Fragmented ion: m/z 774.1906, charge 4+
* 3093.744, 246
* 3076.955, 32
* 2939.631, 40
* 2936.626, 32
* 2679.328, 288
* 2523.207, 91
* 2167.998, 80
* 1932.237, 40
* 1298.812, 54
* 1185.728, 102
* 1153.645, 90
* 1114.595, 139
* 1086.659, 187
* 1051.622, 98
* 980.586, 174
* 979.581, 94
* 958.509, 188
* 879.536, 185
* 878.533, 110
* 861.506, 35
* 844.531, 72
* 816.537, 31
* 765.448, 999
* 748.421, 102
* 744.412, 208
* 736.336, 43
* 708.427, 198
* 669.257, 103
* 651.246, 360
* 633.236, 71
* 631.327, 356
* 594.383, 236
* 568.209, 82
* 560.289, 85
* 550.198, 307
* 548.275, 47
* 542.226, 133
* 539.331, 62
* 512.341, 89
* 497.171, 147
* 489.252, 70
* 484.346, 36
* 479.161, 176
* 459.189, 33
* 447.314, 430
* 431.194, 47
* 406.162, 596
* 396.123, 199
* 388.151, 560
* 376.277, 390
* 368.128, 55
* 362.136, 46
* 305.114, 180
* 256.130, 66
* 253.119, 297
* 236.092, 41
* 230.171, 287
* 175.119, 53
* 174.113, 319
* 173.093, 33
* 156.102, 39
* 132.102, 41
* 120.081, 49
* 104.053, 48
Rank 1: [+229.1629]-K[+229.1629]QELEVLTANIQDLK[+229.1629]EEYSR
Posterior probability: 0.90
Other possibilities: n/a
Mods: a TMT 6/10/11-plex tag on the N-terminus, a TMT 6/10/11-plex tag on K1 and a TMT 6/10/11-plex tag on K15; Elemental formula: C128[13C]12H232N31[15N]3O43; Theoretical neutral mass: 3092.7326 Da; Matched intensity: 11%; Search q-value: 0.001; From protein: Kinetochore protein Spc25 (SPC25, Q9HBM1); Residues: 93-112; Organism: Homo sapiens; Order not shown by the fragments: K1-E3, L4-E5, T8-D13, L14-S19
Fragment ions:
175.119,y1+
230.171,whole tag
816.537,a3+
844.531,b3+
1086.659,b5+
1153.645,y7+
1185.728,b6+
1298.812,b7+
3093.744,precursor+

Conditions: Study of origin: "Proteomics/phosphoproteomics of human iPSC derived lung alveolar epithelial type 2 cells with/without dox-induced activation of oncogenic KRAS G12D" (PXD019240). The sample originates from Homo sapiens. Conditions of this sample: strain: iPSC line with NKX2-1 GFP and SFTPC tdTomato reporters; material: iPSC-derived alveolar epithelial type 2 cells; genotype: doxycycline-inducible KRAS G12D in AAVS1; extract: whole proteome; tmt mix: doxycycline vs vehicle. Protein digestion was performed with trypsin. Instrument of acquisition: Q Exactive HF-X. Processing: isotope clusters collapsed and converted to charge 1; other peaks left as measured.